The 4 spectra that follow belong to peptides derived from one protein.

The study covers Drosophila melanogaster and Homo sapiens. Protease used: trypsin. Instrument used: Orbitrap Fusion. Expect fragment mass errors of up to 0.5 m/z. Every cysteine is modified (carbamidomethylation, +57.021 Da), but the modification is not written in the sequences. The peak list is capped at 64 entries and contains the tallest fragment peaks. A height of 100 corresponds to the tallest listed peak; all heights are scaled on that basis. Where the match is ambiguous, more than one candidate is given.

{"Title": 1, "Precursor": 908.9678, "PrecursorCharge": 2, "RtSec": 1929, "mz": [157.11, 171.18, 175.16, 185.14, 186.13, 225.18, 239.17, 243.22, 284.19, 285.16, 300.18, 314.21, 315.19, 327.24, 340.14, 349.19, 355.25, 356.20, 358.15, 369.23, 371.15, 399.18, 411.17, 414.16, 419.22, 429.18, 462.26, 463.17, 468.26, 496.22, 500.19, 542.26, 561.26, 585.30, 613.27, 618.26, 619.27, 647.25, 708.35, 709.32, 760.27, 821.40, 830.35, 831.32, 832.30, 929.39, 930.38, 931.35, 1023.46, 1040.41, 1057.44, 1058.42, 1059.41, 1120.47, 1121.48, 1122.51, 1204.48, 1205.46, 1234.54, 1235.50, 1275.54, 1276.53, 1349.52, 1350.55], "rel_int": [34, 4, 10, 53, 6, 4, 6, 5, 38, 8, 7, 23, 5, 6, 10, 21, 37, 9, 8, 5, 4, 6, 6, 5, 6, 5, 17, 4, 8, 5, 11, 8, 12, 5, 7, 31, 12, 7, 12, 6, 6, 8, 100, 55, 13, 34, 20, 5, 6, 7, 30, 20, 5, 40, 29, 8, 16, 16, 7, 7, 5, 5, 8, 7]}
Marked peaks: 175.16 y1+; 419.22 y3+; 618.26 y5+; 830.35 y7+; 929.39 y8+; 1057.44 y9+; 1204.48 y10+; 1275.54 y11+; 185.14 b2+; 314.21 b3+; 542.26 b5+; 613.27 b6+; 760.27 b7+; 1040.41 y9-NH3+; 157.11 a2+; 399.18 a4+; 585.30 a6+; 619.27 y5+ M+1; 831.32 y7+ M+1; 930.38 y8+ M+1; 1058.42 y9+ M+1; 1276.53 y11+ M+1
Top candidate: AIELDAFQVPDAQMLR
Chance of being right: 98%

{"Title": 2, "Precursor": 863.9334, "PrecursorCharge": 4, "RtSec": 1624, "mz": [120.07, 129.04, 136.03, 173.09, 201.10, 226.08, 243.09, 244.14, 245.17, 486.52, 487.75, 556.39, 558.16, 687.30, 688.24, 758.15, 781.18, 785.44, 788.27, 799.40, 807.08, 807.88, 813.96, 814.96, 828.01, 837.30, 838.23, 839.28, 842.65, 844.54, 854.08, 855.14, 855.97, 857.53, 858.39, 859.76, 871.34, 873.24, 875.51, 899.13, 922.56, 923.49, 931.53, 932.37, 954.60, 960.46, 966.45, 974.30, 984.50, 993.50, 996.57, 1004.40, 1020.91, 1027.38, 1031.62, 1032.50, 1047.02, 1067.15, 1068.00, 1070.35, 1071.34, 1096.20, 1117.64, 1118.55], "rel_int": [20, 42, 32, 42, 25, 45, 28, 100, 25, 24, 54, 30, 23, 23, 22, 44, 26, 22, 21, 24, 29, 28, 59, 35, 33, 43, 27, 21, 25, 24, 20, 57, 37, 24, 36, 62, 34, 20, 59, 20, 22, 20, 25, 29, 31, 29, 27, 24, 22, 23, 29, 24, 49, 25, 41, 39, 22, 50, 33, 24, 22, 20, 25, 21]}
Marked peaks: 244.14 y2+; 837.30 y7+; 974.30 y8+; 487.75 y8++; 556.39 y9++; 807.08 y13++; 875.51 y14++; 932.37 y15++; 1031.62 y17++; 1067.15 y18++; 1117.64 y19++; 828.01 y21+++; 1004.40 y26+++; 1047.02 y27+++; 201.10 b2+; 558.16 b5+; 687.30 b6+; 758.15 b7+; 871.34 b8+; 129.04 y1-H2O+; 226.08 y2-H2O+; 173.09 a2+; 120.07 immonium F; 838.23 y7+ M+1
Top candidate: SLNKDEALTSCTAAQLHFILQHHFDVTMPK
Chance of being right: 99%

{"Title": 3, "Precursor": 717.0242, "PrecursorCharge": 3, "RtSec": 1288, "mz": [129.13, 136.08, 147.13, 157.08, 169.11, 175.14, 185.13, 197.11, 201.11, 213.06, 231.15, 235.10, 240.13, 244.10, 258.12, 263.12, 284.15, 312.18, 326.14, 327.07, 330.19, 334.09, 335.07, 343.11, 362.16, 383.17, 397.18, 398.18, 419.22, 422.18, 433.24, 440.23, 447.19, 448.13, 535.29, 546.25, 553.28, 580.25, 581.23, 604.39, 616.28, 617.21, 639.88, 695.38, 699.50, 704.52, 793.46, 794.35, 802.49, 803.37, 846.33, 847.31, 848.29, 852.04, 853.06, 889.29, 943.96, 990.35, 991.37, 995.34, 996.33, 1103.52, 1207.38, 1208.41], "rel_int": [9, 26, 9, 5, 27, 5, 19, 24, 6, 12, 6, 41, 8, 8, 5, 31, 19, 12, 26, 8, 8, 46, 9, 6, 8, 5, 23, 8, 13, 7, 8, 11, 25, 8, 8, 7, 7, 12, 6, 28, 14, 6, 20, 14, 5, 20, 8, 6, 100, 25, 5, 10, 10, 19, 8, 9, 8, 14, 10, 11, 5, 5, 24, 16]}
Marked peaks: 175.14 y1+; 580.25 y4+; 695.38 y5+; 995.34 y8+; 1207.38 y10+; 604.39 y10++; 639.88 y11++; 704.52 y12++; 802.49 y14++; 535.29 y14+++; 852.04 y15++; 943.96 y17++; 263.12 b2+; 334.09 b3+; 447.19 b4+; 546.25 b5+; 157.08 y1-H2O+; 793.46 y14-H2O++; 235.10 a2+; 419.22 a4+; 136.08 immonium Y; 448.13 b4+ M+1; 581.23 y4+ M+1; 996.33 y8+ M+1; 1208.41 y10+ M+1
Top candidate: YVALVPVEAPDNGEDKNYR
Chance of being right: 99%

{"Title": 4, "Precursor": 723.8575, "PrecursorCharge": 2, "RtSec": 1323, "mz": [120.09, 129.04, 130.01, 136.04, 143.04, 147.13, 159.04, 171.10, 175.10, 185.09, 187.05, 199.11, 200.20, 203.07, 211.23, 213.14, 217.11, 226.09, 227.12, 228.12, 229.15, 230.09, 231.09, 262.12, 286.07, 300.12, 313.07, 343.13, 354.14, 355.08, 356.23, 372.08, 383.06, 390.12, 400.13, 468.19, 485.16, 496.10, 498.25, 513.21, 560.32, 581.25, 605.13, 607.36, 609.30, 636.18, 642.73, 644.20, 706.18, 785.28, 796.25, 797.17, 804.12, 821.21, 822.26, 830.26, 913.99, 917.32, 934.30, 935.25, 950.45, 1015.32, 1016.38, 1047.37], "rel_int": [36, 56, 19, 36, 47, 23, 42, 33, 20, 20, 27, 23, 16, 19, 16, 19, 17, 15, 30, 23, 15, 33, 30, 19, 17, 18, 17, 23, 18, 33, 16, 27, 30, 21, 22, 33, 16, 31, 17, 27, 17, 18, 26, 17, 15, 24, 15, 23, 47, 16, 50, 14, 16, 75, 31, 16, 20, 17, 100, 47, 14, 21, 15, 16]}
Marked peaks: 147.13 y1+; 262.12 y2+; 390.12 y3+; 605.13 y5+; 706.18 y6+; 821.21 y7+; 934.30 y8+; 468.19 y8++; 1047.37 y9+; 581.25 y10++; 171.10 b2+; 286.07 b3+; 400.13 b4+; 513.21 b5+; 129.04 y1-H2O+; 917.32 y8-NH3+; 383.06 b4-NH3+; 496.10 b5-NH3+; 609.30 b6-NH3+; 143.04 a2+; 485.16 a5+; 372.08 a4+ or y3-H2O+; 822.26 y7+ M+1; 935.25 y8+ M+1
Top candidate: GLDNLLDTSQQDK
Chance of being right: 99%

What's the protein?
ATP-dependent DNA helicase 2 subunit 1 (Irbp, Q23976, Drosophila melanogaster).

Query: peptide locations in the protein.
AIELDAFQVPDAQMLR (225-240), YVALVPVEAPDNGEDKNYR (421-439), GLDNLLDTSQQDK (522-534), SLNKDEALTSCTAAQLHFILQHHFDVTMPK (586-615).

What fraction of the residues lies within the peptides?
Coverage by residue: 78 of 631 (12%).